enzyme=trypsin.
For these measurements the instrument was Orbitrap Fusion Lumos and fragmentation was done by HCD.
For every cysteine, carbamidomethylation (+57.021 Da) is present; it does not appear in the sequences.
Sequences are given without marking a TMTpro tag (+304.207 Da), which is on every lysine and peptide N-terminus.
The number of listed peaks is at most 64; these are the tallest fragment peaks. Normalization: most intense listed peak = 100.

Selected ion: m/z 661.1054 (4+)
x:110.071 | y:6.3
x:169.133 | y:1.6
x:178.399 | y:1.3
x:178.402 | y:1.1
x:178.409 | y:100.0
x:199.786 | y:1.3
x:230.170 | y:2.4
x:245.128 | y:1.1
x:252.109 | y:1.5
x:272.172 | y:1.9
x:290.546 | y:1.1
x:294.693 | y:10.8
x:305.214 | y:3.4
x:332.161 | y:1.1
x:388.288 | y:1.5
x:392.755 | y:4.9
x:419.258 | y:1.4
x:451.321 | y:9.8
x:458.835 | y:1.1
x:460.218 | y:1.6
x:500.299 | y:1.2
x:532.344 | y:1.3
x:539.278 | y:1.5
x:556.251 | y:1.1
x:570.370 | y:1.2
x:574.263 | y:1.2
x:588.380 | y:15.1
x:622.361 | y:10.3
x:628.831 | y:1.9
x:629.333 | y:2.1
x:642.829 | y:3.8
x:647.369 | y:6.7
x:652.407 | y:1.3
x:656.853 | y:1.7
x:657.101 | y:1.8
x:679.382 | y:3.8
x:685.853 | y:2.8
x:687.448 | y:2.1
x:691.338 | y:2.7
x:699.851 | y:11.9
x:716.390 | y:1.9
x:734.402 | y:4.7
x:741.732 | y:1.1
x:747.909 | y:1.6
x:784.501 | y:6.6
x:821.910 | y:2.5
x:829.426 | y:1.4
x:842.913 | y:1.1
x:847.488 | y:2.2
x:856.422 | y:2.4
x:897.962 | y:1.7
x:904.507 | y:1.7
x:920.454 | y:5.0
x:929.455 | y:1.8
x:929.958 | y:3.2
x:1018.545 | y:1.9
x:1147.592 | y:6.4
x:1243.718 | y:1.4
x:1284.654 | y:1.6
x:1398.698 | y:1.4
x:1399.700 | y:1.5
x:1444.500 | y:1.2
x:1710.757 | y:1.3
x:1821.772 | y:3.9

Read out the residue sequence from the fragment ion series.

Precursor at m/z 661.1054 and 4+, hence neutral mass 2640.392 Da.

The y ions, taken from the C-terminus, build up from water plus a proton (19.018):
y1 451.321: +432.303 = K(+304.21)
y2 588.380: +137.059 = H
y3 687.448: +99.068 = V
y4 784.501: +97.053 = P
y? 1243.718: +459.217 = residues not identified by this step
From the last y ion up to MH+: 1397.68 = residues not identified by this step

We read the b series from the N-terminus, starting from a proton (1.007):
b1 419.258: +418.251 = N with the terminal +304.21
b2 532.344: +113.086 = L/I
b3 647.369: +115.025 = D
b4 734.402: +87.033 = S
b5 847.488: +113.086 = L/I
b6 904.507: +57.019 = G
b7 1018.545: +114.038 = N
b8 1147.592: +129.047 = E
b9 1284.654: +137.062 = H
b10 1398.698: +114.044 = N

Sequence with mass gaps: NLDSLGNEHN[459.217 Da]PVHK. Leu and Ile weigh the same, so both are written L.

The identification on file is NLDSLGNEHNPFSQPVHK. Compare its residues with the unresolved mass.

459.217: PFSQ, 459.212 by calculation
Whole peptide: calculated 2640.391 Da, measured 2640.392.

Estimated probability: 99%
Marked peaks: 588.380 (y2); 699.851 (b10²⁺); 294.693 (y2²⁺); 622.361 (y8²⁺); 451.321 (y1); 647.369 (b3); 784.501 (y4); 1147.592 (b8); 110.071 (Imm-H); 920.454 (b14-H2O²⁺); 392.755 (y4²⁺); 734.402 (b4); 642.829 (b9²⁺); 679.382 (y9²⁺); 305.214 (tag ion); 929.958 (b14²⁺ M+1); 691.338 (b10-NH3²⁺); 821.910 (b12²⁺); 856.422 (b13-H2O²⁺); 847.488 (b5); 687.448 (y3); 1018.545 (b7); 716.390 (b4-H2O); 929.455 (b14²⁺); 657.101 (precursor-NH3⁴⁺ M+1); 904.507 (b6); 897.962 (y13²⁺); 656.853 (precursor-NH3⁴⁺); 1284.654 (b9); 460.218 (int. PFSQ); 747.909 (y10²⁺); 252.109 (int. HN); 1399.700 (b10 M+1); 419.258 (b1); 1243.718 (y8); 1398.698 (b10); 532.344 (b2); 570.370 (y2-H2O); 500.299 (y6²⁺); 332.161 (int. PFS); 245.128 (int. PF)